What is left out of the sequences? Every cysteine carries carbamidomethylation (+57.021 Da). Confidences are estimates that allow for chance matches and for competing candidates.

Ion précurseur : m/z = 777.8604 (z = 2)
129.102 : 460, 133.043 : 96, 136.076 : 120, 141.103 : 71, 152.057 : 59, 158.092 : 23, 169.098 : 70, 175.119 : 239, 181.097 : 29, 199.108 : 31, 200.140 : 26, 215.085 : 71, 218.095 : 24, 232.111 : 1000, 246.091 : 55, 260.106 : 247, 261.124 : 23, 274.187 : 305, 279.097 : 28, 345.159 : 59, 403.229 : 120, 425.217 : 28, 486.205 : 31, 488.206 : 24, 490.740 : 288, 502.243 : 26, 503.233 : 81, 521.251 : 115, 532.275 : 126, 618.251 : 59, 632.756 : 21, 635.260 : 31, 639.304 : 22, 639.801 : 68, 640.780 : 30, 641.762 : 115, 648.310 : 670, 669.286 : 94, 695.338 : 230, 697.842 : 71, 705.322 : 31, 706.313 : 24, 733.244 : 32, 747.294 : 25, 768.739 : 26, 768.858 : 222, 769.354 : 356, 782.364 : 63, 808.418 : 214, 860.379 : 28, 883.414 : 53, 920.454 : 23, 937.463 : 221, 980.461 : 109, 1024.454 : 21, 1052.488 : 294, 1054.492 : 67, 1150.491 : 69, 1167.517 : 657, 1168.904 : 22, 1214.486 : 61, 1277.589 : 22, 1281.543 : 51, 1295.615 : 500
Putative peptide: CVKDDELYEEVR
How sure: 99%
Next best: nothing close
Elemental formula: C65H103N17O25S
Theoretical neutral mass: 1553.7032 Da
Precursor error: +2.0 ppm
Bond coverage: 11 of 11
Protein match: Proline-serine-threonine phosphatase-interacting protein 1 (PSTPIP1, O43586)
Location: 242-253
Precursor neutral mass: 1553.706 Da
Stretches of unproven order: none
Fragment annotation: 133.043 is a_1, 136.076 is imm(Y), 158.092 is y_1-NH3, 175.119 is y_1, 232.111 is a_2, 260.106 is b_2, 274.187 is y_2, 403.229 is y_3, 486.205 is b_4-NH3, 503.233 is b_4, 532.275 is y_4, 618.251 is b_5, 632.756 is b_10-NH3++, 639.304 is y_10-H2O++, 639.801 is y_10-NH3++, 648.310 is y_10++, 695.338 is y_5, 697.842 is y_11++, 747.294 is b_6, 768.858 is precursor-H2O++, 769.354 is precursor-NH3++, 808.418 is y_6, 860.379 is b_7, 937.463 is y_7, 1052.488 is y_8, 1150.491 is y_9-NH3, 1167.517 is y_9, 1277.589 is y_10-H2O, 1281.543 is b_10, 1295.615 is y_10

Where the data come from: The sample material stems from Homo sapiens. Experimental condition: material: peripheral blood mononuclear cell nuclear extract; treatment: none (nuclear proteome); extract: nuclear extract, FASP digest; method: label-free, SAX fractionation; fraction: SAX pH 3. Fragment ions were generated by HCD.